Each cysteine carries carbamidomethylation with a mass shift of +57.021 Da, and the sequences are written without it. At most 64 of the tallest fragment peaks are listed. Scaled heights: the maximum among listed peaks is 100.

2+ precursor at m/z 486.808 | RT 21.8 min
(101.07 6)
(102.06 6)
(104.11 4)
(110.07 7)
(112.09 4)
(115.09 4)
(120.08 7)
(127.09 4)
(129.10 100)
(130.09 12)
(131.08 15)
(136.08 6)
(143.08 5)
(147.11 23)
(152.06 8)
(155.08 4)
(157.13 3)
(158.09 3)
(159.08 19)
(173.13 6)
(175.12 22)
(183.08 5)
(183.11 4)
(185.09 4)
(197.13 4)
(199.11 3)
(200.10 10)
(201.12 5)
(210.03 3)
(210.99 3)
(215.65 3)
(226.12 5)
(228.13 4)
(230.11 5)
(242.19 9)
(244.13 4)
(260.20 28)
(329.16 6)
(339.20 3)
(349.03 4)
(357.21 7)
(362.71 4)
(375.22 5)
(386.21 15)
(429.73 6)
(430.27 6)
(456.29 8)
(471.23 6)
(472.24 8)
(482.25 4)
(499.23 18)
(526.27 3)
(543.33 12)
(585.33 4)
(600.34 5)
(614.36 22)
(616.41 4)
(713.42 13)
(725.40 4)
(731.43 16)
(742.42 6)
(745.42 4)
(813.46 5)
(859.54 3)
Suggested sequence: LKDKIDLK
Reliability: 99%
Mods: none; Intensity explained: 41%; Bonds covered: 6 of 7
Ion assignments:
(101.07 6) <none>
(102.06 6) <none>
(104.11 4) <none>
(110.07 7) <none>
(112.09 4) <none>
(115.09 4) <none>
(120.08 7) <none>
(127.09 4) <none>
(129.10 100) <y1-H2O>
(130.09 12) <y1-NH3>
(131.08 15) <none>
(136.08 6) <none>
(143.08 5) <none>
(147.11 23) <y1>
(152.06 8) <none>
(155.08 4) <none>
(157.13 3) <none>
(158.09 3) <none>
(159.08 19) <none>
(173.13 6) <none>
(175.12 22) <none>
(183.08 5) <none>
(183.11 4) <none>
(185.09 4) <none>
(197.13 4) <none>
(199.11 3) <none>
(200.10 10) <none>
(201.12 5) <none>
(210.03 3) <none>
(210.99 3) <none>
(215.65 3) <none>
(226.12 5) <none>
(228.13 4) <none>
(230.11 5) <none>
(242.19 9) <b2>
(244.13 4) <none>
(260.20 28) <y2>
(329.16 6) <none>
(339.20 3) <b3-H2O>
(349.03 4) <none>
(357.21 7) <b3>
(362.71 4) <none>
(375.22 5) <y3>
(386.21 15) <none>
(429.73 6) <none>
(430.27 6) <y7²⁺>
(456.29 8) <none>
(471.23 6) <none>
(472.24 8) <internal DKID>
(482.25 4) <none>
(499.23 18) <none>
(526.27 3) <none>
(543.33 12) <none>
(585.33 4) <none>
(600.34 5) <none>
(614.36 22) <none>
(616.41 4) <y5>
(713.42 13) <b6>
(725.40 4) <none>
(731.43 16) <y6>
(742.42 6) <none>
(745.42 4) <none>
(813.46 5) <none>
(859.54 3) <none>

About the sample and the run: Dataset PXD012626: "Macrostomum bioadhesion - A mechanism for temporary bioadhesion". The sample under study is from Macrostomum lignano. The sample: strain: DV1. Enzymatic digestion was performed using trypsin. The instrument was Q Exactive, and the fragmentation method was HCD.